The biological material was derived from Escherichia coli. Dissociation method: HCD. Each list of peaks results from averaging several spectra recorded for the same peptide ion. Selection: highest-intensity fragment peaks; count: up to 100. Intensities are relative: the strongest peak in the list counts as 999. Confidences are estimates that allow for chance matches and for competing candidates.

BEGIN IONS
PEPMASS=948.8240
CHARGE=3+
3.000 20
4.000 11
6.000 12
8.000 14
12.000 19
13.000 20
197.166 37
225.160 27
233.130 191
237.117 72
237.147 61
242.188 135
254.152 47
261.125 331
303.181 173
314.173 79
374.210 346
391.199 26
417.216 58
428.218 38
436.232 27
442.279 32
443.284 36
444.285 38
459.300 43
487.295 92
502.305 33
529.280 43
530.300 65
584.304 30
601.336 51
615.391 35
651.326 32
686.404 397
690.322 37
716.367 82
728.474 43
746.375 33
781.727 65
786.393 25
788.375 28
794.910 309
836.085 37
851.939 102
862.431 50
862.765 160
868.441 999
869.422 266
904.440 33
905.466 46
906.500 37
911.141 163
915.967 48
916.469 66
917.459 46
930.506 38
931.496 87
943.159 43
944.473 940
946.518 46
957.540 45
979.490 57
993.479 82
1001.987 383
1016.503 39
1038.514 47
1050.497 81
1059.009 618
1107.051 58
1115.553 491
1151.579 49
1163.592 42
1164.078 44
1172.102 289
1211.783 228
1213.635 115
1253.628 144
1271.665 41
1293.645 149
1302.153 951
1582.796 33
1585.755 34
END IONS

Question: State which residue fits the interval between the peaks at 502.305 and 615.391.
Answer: The residue mass of leucine or isoleucine (L/I) is 113.084, which matches the gap of 113.086.

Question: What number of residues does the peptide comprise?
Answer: Number of residues: 24.

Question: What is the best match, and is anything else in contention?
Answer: IKPYLLNN(+0.98)GQNPPAREHLQMPEQR, very high

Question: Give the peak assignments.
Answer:
- b2-NH3, 225.160
- PY-CO internal, 233.130
- b2, 242.188
- PY internal, 261.125
- y2, 303.181
- PYL internal, 374.210
- PYLL internal, 487.295
- b4, 502.305
- y4, 529.280
- PYLLN internal, 601.336
- b5, 615.391
- PYLLNN(+0.98) internal, 716.367
- b6, 728.474
- y12^2+, 746.375
- y13-NH3^2+, 786.393
- y6, 788.375
- y13^2+, 794.910
- y21^3+, 836.085
- y14^2+, 851.939
- y22^3+, 868.441
- y23^3+, 911.141
- y15^2+, 915.967
- y15^2+ 13C, 916.469
- parent-NH3^3+, 943.159
- y16^2+, 944.473
- b8, 957.540
- y17-NH3^2+, 993.479
- y17^2+, 1001.987
- y8, 1038.514
- y18-NH3^2+, 1050.497
- y18^2+, 1059.009
- y19-NH3^2+, 1107.051
- y19^2+, 1115.553
- y20-NH3^2+, 1163.592
- y20-NH3^2+ 13C, 1164.078
- y20^2+, 1172.102
- y21^2+, 1253.628
- b22^2+, 1271.665
- y22-NH3^2+, 1293.645
- y22^2+, 1302.153